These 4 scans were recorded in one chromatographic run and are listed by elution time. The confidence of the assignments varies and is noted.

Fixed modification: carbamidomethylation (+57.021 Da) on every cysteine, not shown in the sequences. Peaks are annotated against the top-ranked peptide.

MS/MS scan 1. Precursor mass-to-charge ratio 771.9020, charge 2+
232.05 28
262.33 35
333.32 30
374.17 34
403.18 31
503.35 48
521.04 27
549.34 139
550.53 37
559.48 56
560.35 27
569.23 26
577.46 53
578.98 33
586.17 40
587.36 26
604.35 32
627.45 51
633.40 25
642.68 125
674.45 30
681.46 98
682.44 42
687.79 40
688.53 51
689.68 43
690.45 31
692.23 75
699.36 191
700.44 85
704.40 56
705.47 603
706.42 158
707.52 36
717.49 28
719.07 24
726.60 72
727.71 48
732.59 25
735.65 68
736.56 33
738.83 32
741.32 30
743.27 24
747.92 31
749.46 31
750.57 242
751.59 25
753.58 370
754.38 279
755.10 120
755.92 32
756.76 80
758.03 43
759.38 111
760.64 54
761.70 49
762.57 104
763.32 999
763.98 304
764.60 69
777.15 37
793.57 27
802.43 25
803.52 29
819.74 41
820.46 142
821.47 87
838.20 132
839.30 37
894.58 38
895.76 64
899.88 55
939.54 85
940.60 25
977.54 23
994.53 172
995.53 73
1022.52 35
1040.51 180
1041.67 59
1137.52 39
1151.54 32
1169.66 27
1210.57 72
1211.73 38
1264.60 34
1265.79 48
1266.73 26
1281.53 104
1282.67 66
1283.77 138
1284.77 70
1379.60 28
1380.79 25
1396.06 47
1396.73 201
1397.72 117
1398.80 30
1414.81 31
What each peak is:
m/z 232.05: a2
m/z 374.17: b3
m/z 503.35: b4
m/z 549.34: y5
m/z 550.53: y5+i
m/z 586.17: b5-H2O
m/z 604.35: b5
m/z 642.68: y11(2+)
m/z 699.36: b6-H2O
m/z 700.44: b6-H2O+i
m/z 717.49: b6
m/z 763.32: precursor-H2O(2+)
m/z 939.54: y8
m/z 940.60: y8+i
m/z 977.54: b8-NH3
m/z 994.53: b8
m/z 995.53: b8+i
m/z 1022.52: y9-H2O
m/z 1040.51: y9
m/z 1041.67: y9+i
m/z 1169.66: y10
m/z 1265.79: y11-H2O
m/z 1283.77: y11
m/z 1284.77: y11+i
Assignment: CVNETLDR(+6)PLADK(+6)
Estimated confidence: 0.99
Modified residues: a heavy SILAC label on R8 and a heavy SILAC label on K13; Mass error: -1.0 ppm; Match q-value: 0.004; Protein match: rDNA transcriptional regulator POL5 (POL5, P39985); Precursor neutral mass: 1541.789 Da

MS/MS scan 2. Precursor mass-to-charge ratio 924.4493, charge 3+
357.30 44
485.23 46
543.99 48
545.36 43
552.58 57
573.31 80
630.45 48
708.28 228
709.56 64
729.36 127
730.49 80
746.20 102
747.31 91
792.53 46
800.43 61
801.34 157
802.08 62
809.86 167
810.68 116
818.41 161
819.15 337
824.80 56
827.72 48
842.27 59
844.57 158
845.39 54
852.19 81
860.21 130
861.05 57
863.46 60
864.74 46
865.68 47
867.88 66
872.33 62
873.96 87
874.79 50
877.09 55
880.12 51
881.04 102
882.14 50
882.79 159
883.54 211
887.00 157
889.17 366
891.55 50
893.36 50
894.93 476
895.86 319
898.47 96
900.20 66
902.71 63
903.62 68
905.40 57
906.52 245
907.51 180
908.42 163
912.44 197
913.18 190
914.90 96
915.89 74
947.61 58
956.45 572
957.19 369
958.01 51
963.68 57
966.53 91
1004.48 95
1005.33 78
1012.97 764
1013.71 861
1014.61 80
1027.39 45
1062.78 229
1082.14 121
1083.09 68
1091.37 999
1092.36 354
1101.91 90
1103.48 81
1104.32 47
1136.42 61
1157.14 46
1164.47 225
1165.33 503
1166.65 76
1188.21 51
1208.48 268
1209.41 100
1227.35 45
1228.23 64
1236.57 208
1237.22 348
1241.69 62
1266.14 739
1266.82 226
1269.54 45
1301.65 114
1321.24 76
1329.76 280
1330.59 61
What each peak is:
m/z 357.30: b4
m/z 573.31: b6-H2O
m/z 708.28: y7-NH3
m/z 729.36: b8-H2O
m/z 818.41: y15(2+)
m/z 882.79: y16(2+)
m/z 887.00: y25(3+)
m/z 956.45: y17(2+)
m/z 1012.97: y18(2+)
m/z 1062.78: y19(2+)
m/z 1082.14: y20-H2O(2+)
m/z 1091.37: y20(2+)
m/z 1136.42: b11
m/z 1164.47: y21(2+)
m/z 1208.48: y22(2+)
m/z 1236.57: y23(2+)
m/z 1266.82: b24(2+)
m/z 1329.76: y25(2+)
Assignment: IGEGSFGVIFEGENILHSCQAQTGSK(+6)
Estimated confidence: 0.90
Modified residues: a heavy SILAC label on K26; Mass error: -2.4 ppm; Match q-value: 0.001; Protein match: Casein kinase I homolog 3 (YCK3, P39962); Precursor neutral mass: 2770.326 Da

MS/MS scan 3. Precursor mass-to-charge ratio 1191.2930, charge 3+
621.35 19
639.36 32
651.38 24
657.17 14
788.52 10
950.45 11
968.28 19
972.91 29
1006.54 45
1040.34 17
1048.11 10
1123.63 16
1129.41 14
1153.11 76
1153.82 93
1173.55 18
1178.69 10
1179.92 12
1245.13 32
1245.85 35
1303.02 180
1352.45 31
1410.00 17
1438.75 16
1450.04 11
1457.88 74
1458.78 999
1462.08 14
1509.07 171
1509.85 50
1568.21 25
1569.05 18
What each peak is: nothing assigned
Assignment: unassigned
Precursor neutral mass: 3570.857 Da

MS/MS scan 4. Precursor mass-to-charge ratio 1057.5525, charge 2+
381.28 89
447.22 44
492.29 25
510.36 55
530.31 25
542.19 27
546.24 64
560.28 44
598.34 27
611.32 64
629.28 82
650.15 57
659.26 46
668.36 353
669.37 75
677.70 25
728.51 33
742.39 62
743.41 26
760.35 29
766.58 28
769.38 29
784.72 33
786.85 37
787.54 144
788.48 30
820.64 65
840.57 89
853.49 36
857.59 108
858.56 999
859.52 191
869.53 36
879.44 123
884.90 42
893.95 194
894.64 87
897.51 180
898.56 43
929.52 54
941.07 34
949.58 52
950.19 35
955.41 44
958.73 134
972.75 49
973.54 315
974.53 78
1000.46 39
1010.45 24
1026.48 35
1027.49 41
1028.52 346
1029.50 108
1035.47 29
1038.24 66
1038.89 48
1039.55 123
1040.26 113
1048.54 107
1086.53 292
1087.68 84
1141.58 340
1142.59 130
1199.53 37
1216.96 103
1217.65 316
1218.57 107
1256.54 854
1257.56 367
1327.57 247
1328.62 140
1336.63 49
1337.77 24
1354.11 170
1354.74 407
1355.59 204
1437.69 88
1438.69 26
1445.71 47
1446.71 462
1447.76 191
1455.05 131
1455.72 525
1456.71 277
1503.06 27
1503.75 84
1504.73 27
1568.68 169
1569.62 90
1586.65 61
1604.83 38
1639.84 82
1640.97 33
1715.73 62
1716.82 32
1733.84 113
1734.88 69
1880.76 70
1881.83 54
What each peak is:
m/z 447.22: a4
m/z 546.24: b5
m/z 659.26: b6
m/z 728.51: y13(2+)
m/z 742.39: b7-H2O
m/z 743.41: b7-H2O+i
m/z 760.35: b7
m/z 769.38: y7-H2O
m/z 787.54: y7
m/z 788.48: y7+i
m/z 820.64: y15(2+)
m/z 840.57: y8-H2O
m/z 858.56: y8
m/z 859.52: y8+i
m/z 869.53: a8
m/z 879.44: b8-H2O
m/z 893.95: y16(2+)
m/z 897.51: b8
m/z 898.56: b8+i
m/z 955.41: y9-H2O
m/z 958.73: y17(2+)
m/z 973.54: y9
m/z 974.53: y9+i
m/z 1010.45: b9-H2O
m/z 1028.52: b9
m/z 1029.50: b9+i
m/z 1048.54: precursor-H2O(2+)
m/z 1086.53: y10
m/z 1087.68: y10+i
m/z 1141.58: b10
m/z 1142.59: b10+i
m/z 1199.53: y11-H2O
m/z 1217.65: y11
m/z 1218.57: y11+i
m/z 1256.54: b11
m/z 1257.56: b11+i
m/z 1327.57: b12
m/z 1328.62: b12+i
m/z 1336.63: y12-H2O
m/z 1354.74: y12
m/z 1355.59: y12+i
m/z 1437.69: y13-H2O
m/z 1455.72: y13
m/z 1456.71: y13+i
m/z 1568.68: y14
m/z 1569.62: y14+i
m/z 1639.84: y15
m/z 1640.97: y15+i
Assignment: VVEFAITHMIDALGTEFSK(+6)
Estimated confidence: 0.99
Modified residues: a heavy SILAC label on K19; Mass error: +2.1 ppm; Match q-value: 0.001; Protein match: Proteasome subunit alpha type-1 (SCL1, P21243); Precursor neutral mass: 2113.090 Da

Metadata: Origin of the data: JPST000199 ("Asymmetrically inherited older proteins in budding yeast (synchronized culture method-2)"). The sample was prepared from Saccharomyces cerevisiae. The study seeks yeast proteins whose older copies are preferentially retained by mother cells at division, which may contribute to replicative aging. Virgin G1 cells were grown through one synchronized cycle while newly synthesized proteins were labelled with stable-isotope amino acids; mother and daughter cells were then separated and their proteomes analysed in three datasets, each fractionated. Peptides were produced with trypsin as the protease. Spectrometer: LTQ Orbitrap. Fragment m/z values are accurate only to about 0.5.